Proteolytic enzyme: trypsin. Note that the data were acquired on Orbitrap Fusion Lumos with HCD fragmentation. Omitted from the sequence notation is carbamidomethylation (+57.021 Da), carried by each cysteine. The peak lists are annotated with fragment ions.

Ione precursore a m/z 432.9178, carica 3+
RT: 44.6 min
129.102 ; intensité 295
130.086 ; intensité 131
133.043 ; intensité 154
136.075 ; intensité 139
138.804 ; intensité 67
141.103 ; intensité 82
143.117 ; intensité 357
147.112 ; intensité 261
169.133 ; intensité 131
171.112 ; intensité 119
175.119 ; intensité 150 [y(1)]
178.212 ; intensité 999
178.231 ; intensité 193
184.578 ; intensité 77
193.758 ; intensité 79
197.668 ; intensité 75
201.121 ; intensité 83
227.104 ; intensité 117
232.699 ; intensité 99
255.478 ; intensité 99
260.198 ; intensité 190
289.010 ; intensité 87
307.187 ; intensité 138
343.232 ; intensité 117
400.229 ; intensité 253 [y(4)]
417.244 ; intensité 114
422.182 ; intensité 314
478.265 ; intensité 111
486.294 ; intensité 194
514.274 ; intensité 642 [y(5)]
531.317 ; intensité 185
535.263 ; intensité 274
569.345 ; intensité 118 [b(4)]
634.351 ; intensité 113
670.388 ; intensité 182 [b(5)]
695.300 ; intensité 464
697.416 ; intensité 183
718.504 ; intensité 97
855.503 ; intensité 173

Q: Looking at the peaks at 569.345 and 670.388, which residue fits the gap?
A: The gap comes to 101.043. The residue that fits is threonine (T), residue mass 101.048.

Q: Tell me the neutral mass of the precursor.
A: Subtract 1.00728 from the m/z and multiply the result by 3: 1295.732 Da.

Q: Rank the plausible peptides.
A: K[GG]LVNTINPGAR (confidence 99%)